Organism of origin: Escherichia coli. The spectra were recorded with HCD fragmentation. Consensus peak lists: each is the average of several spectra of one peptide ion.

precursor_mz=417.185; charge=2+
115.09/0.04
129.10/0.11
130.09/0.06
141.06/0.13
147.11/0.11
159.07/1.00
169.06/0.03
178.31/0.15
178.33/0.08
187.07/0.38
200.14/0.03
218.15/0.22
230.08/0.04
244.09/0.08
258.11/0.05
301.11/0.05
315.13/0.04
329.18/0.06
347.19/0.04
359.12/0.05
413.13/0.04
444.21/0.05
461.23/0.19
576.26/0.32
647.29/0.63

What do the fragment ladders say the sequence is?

The 2+ precursor ion, m/z 417.185, has neutral mass 832.355 Da.

y series from the C-terminal end, starting value H2O + H+ (19.018):
y1 147.11: +128.09 = K
y2 218.15: +71.04 = A
y3 347.19: +129.04 = E
y4 461.23: +114.04 = N
y5 576.26: +115.03 = D
y6 647.29: +71.03 = A
Delta (MH+ - last y): 186.07 = a gap (could be W, or A + D, or E + G, in either order)

Here is the b series, read from the N-terminus and starting from a proton (1.007):
b ion 187.07: +186.06 = a gap (could be W, or A + D, or E + G, in either order)
b ion 258.11: +71.04 = A

Sequence with mass gaps: <186.06>ADNEAK.

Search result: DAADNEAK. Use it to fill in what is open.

DA accounts for the 186.06 gap (calc. 186.064).
Calculated mass 832.356 Da; observed 832.355 Da.

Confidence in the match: 99%
Fragment ions: {"159.07": "a2", "647.29": "y6", "187.07": "b2", "576.26": "y5", "218.15": "y2", "461.23": "y4", "147.11": "y1", "129.10": "y1-H2O", "244.09": "internal-NE", "329.18": "y3-H2O", "130.09": "y1-NH3", "359.12": "internal-DNE", "444.21": "y4-NH3", "258.11": "b3", "301.11": "internal-ADN", "347.19": "y3", "230.08": "internal-DN", "315.13": "internal-NEA", "200.14": "y2-H2O", "169.06": "b2-H2O"}